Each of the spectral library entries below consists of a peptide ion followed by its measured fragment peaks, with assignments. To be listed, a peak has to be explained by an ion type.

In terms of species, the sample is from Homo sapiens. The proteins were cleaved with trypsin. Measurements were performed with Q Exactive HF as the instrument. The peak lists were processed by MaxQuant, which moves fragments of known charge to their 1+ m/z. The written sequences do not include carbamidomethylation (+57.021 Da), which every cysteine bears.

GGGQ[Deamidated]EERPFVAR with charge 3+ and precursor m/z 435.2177
102.06 (11) imm(E),
112.09 (3) imm(R-NH3),
115.05 (27) b2,
120.08 (14) imm(F),
143.12 (3) internal-VA-CO,
158.09 (3) y1-NH3,
159.08 (13) internal-GQ[Deamidated]-CO,
171.11 (2) internal-VA,
172.07 (6) b3,
175.12 (20) y1,
187.07 (13) internal-GQ[Deamidated],
229.13 (2) y2-NH3,
244.09 (3) internal-GGQ[Deamidated],
246.16 (4) y2,
345.22 (5) y3,
415.19 (2) internal-EER,
492.29 (3) y4,
589.35 (29) y5,
745.45 (18) y6,
856.48 (3) y7-H2O,
874.49 (52) y7,
985.52 (17) y8-H2O,
1003.53 (100) y8,
1114.56 (20) y9-H2O,
1132.57 (37) y9,
1171.58 (9) y10-H2O,
1189.60 (78) y10,
1246.62 (7) y11
Confidence in the match: 0.95

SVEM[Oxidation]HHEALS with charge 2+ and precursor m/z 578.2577
102.06 (4) imm(E),
106.05 (5) y1,
110.07 (6) imm(H),
157.13 (3) internal-AL-CO,
159.11 (73) a2,
185.13 (5) internal-AL,
187.11 (24) b2,
201.09 (4) internal-EA,
201.12 (3) y2-H2O,
219.13 (10) y2,
267.11 (3) internal-HE,
275.12 (3) internal-HH,
316.15 (3) b3,
369.15 (3) b6++,
451.23 (2) internal-HEAL,
516.73 (2) b9-H2O++,
536.25 (3) b5-CH4SO,
556.27 (5) y5,
693.33 (3) y6,
737.30 (4) b6,
838.35 (11) a7,
840.36 (3) y7,
866.34 (55) b7,
873.38 (29) b8-CH4SO,
905.41 (5) y8-CH4SO,
909.39 (20) a8,
919.37 (4) b8-H2O,
937.38 (100) b8,
951.40 (4) y8-H2O,
969.41 (9) y8,
986.47 (6) b9-CH4SO,
1022.47 (16) a9,
1050.47 (20) b9,
1155.51 (18) prec
Confidence in the match: 0.99

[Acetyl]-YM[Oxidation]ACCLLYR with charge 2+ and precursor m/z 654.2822
136.08 (10) imm(Y),
175.12 (18) y1,
178.09 (39) a1,
199.18 (5) internal-LL-CO,
227.18 (3) internal-LL,
289.12 (8) b2-CH4SO,
335.11 (12) b2-H2O,
338.18 (12) y2,
353.12 (10) b2,
392.11 (2) internal-ACC,
406.14 (2) b3-H2O,
424.15 (3) b3,
451.27 (10) y3,
564.35 (8) y4,
724.38 (17) y5,
884.41 (29) y6,
955.45 (100) y7,
1038.48 (18) y8-CH4SO,
1102.48 (7) y8
Confidence in the match: 0.85

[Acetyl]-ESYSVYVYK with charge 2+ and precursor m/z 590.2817
102.06 (17) imm(E),
129.10 (21) y1-H2O,
130.09 (11) y1-NH3,
136.08 (100) imm(Y),
144.07 (33) a1,
147.11 (24) y1,
159.11 (6) internal-SV-CO,
187.11 (5) internal-SV,
223.11 (12) internal-SY-CO,
231.10 (25) a2,
235.14 (12) internal-VY-CO,
241.08 (42) b2-H2O,
251.10 (6) internal-SY,
259.09 (27) b2,
263.14 (20) internal-VY,
292.17 (10) y2-H2O,
310.18 (66) y2,
332.16 (9) internal-YSV-H2O,
350.17 (36) internal-YSV,
362.21 (4) internal-VYV,
404.14 (5) b3-H2O,
409.24 (26) y3,
426.20 (4) internal-YVY,
449.24 (17) internal-SVYV,
491.18 (10) b4-H2O,
513.23 (9) internal-YSVY,
572.31 (45) y4,
671.38 (20) y5,
758.41 (86) y6,
921.47 (44) y7,
1008.50 (9) y8
Confidence in the match: 0.85